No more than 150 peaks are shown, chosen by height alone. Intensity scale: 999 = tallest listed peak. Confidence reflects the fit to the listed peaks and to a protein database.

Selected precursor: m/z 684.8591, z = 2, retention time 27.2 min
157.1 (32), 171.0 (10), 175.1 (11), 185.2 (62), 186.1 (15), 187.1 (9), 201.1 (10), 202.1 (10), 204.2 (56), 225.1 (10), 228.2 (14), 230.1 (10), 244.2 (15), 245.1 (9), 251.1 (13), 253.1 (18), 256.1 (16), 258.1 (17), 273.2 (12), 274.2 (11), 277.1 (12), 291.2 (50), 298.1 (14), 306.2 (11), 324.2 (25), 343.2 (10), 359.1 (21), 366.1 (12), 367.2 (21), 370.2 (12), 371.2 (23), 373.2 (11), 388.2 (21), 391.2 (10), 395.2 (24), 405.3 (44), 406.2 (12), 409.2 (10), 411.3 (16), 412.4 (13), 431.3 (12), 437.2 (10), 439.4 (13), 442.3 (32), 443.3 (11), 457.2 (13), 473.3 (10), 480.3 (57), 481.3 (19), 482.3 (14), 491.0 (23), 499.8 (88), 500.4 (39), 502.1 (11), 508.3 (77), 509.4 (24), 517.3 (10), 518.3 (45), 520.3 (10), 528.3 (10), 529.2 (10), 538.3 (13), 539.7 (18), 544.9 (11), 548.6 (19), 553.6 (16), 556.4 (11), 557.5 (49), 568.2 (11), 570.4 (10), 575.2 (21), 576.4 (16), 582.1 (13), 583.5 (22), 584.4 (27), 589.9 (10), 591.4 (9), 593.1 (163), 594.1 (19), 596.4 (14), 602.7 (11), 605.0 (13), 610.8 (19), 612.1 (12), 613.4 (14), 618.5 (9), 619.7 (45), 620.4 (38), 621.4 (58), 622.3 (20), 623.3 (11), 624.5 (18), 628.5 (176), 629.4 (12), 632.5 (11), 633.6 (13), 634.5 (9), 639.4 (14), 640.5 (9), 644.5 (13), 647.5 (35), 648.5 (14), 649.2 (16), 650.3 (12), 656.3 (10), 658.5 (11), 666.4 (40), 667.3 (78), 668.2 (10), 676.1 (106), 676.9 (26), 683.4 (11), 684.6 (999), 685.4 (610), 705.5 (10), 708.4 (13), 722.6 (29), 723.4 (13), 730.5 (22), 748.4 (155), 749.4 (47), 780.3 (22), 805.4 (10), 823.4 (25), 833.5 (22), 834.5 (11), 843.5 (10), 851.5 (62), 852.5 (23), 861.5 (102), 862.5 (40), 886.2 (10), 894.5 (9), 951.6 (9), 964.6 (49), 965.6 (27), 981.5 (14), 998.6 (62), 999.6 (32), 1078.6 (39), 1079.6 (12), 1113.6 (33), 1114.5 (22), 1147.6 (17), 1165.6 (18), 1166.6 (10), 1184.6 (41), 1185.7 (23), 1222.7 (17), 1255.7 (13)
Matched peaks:
157.1 a2
185.2 b2
204.2 y2
228.2 a3
256.1 b3
273.2 y3-18
291.2 y3
324.2 y6^2
343.2 a4
371.2 b4
388.2 y4-17
405.3 y4
406.2 y4+i
431.3 y8^2
480.3 a5
499.8 y9^2
508.3 b5
509.4 b5+i
518.3 y5
557.5 y10^2
593.1 y11^2
621.4 b6
622.3 b6+i
628.5 y12^2
647.5 y6
648.5 y6+i
676.1 p-18^2
722.6 b7
723.4 b7+i
748.4 y7
749.4 y7+i
833.5 b8-18
834.5 b8-18+i
843.5 y8-18
851.5 b8
852.5 b8+i
861.5 y8
862.5 y8+i
964.6 b9
965.6 b9+i
981.5 y9-17
998.6 y9
999.6 y9+i
1078.6 b10
1079.6 b10+i
1113.6 y10
1114.5 y10+i
1147.6 b11-18
1165.6 b11
1184.6 y11
1185.7 y11+i
1222.7 b12
1255.7 y12
Peptide matches: {"IAADHLTELNSGK": "secure"}
Mods: none; Formula: C58H97N17O21; Precursor mass error: -0.6 ppm; Matched intensity: 42%; Cleavages seen: 12 of 12; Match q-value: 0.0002; Measured neutral mass: 1367.704 Da; Order taken from the database: none

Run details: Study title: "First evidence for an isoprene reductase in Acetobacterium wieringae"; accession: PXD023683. Sample conditions: organism: enrichment culture (Acetobacterium wieringae and Comamonas sp.); material: cells; medium: H2/bicarbonate minimal medium; treatment: no isoprene; time: 10 days. The peptides come from proteins digested with trypsin. Fragmentation by HCD; spectra measured on Orbitrap Fusion Lumos. Fragment tolerance: 0.5 m/z.